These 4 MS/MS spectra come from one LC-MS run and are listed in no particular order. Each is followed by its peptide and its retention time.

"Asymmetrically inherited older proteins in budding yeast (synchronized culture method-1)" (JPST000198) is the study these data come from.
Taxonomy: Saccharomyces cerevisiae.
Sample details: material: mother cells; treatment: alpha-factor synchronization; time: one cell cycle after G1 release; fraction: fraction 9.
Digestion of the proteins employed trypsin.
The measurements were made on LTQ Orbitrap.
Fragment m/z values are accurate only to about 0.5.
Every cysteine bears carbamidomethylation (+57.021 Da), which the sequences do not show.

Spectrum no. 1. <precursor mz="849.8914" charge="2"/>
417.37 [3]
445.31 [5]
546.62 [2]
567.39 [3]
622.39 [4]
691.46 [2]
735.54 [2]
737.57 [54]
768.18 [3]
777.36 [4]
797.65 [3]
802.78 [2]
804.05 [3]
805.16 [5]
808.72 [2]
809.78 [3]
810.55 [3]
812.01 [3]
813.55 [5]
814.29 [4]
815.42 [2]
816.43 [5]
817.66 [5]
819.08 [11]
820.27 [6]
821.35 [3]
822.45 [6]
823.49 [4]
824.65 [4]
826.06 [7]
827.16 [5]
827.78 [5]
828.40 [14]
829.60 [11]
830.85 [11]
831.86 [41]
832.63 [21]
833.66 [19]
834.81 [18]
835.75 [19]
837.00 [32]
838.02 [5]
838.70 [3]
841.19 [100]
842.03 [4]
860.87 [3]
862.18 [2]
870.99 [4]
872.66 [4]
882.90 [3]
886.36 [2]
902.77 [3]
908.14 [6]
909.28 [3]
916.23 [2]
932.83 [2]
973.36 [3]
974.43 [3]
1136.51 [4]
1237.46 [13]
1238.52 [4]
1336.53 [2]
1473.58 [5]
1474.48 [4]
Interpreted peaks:
* 567.39 = y4
* 973.36 = y7 +YNE
* 1136.51 = y8 +Y
* 1237.46 = y9 +T
* 1336.53 = y10 +V
* 1473.58 = y11 +H
* 737.57 = y11 2+
* 445.31 = b4-NH3
* 841.19 = p-H2O 2+
* 1238.52 = y9 isotope
* 1474.48 = y11 isotope
Top hit: QPHVTYYNEEQYK
Confidence in the match: 99%
RT: 48.8 min

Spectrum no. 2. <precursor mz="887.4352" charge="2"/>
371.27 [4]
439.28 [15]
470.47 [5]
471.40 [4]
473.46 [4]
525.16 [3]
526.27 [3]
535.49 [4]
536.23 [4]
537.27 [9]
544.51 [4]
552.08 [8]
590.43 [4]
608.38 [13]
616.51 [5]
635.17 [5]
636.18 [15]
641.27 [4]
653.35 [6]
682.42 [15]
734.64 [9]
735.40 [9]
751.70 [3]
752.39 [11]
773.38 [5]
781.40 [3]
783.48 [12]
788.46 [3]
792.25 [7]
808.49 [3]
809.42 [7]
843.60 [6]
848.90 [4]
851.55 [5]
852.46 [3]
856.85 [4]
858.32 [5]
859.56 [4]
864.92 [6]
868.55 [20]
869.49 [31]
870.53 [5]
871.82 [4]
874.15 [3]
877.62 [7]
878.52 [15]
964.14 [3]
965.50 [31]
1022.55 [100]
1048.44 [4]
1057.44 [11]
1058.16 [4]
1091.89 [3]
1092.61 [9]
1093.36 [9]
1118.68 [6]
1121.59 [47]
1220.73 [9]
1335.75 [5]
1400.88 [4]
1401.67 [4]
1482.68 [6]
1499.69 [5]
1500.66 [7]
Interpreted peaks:
* 682.42 = y5
* 868.55 = y7 +SV
* 965.50 = y8 +P
* 1022.55 = y9 +G
* 1121.59 = y10 +V
* 1220.73 = y11 +V
* 1335.75 = y12 +D
* 439.28 = b3 +QYF
* 653.35 = b5 +DV
* 752.39 = b6 +V
* 809.42 = b7 +G
* 1092.61 = b10 +PSV
* 851.55 = y7-NH3
* 536.23 = b4-H2O
* 537.27 = b4-NH3
* 636.18 = b5-NH3
* 735.40 = b6-NH3
Top hit: QYFDVVGPSVFSCLR
Confidence in the match: 99%
RT: 104.4 min

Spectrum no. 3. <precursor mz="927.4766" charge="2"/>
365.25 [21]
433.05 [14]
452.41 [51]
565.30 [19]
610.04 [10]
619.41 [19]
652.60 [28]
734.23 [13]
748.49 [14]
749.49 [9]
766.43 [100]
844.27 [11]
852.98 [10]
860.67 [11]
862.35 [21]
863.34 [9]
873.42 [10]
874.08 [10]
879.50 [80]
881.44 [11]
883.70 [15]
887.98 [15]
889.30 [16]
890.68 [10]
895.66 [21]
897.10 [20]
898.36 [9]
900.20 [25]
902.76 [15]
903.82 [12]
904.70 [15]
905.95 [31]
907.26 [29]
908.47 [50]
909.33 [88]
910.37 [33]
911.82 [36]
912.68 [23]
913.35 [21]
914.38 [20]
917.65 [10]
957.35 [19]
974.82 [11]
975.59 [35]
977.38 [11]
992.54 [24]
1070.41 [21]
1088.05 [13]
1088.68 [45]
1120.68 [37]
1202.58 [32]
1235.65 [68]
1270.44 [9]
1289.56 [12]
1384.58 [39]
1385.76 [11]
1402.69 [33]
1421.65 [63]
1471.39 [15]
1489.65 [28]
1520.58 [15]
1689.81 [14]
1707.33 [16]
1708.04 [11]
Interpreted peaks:
* 365.25 = y3 +SMK
* 452.41 = y4 +S
* 565.30 = y5 +I
* 652.60 = y6 +S
* 766.43 = y7 +N
* 879.50 = y8 +I
* 992.54 = y9 +I
* 1120.68 = y10 +Q
* 1235.65 = y11 +D
* 1421.65 = y12 +W
* 1520.58 = y13 +V
* 433.05 = b4
* 619.41 = b5 +W
* 734.23 = b6 +D
* 862.35 = b7 +Q
* 975.59 = b8 +I
* 1088.68 = b9 +I
* 1202.58 = b10 +N
* 1289.56 = b11 +S
* 1402.69 = b12 +I
* 1489.65 = b13 +S
* 1708.04 = b15 +SM
* 748.49 = y7-H2O
* 844.27 = b7-H2O
* 1689.81 = b15-H2O
* 749.49 = y7-H2O isotope
* 863.34 = b7 isotope
Top hit: SFVVWDQIINSISSMK
Confidence in the match: 99%
RT: 125.4 min

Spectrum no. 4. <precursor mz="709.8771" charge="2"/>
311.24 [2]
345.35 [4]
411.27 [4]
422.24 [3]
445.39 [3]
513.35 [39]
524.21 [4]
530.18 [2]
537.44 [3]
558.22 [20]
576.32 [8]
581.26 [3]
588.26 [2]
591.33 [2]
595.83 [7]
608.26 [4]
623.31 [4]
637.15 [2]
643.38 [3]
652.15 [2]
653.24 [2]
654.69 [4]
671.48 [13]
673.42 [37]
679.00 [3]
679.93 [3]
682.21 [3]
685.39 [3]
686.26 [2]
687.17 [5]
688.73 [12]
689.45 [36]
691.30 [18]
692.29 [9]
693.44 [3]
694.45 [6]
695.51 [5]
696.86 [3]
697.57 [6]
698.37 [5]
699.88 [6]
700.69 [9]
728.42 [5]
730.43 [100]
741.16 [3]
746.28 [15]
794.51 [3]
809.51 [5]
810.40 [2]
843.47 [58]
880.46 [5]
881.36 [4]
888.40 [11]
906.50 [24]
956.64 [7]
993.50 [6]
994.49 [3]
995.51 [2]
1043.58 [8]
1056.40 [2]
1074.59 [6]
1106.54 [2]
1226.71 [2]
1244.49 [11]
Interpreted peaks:
* 345.35 = y3 +GLR
* 513.35 = y5 +PA
* 673.42 = y6 +C
* 730.43 = y7 +G
* 843.47 = y8 +L
* 422.24 = y8 2+
* 956.64 = y9 +I
* 1043.58 = y10 +S
* 595.83 = y11 2+ +F
* 576.32 = b5
* 689.45 = b6 +L
* 746.28 = b7 +G
* 906.50 = b8 +C
* 1074.59 = b10 +PA
* 1244.49 = b12 +GL
* 445.39 = b4-H2O
* 558.22 = b5-H2O
* 671.48 = b6-H2O
* 728.42 = b7-H2O
* 888.40 = b8-H2O
* 1226.71 = b12-H2O
* 700.69 = p-H2O 2+
Top hit: DLFSILGCPAGLR
Confidence in the match: 99%
RT: 113.5 min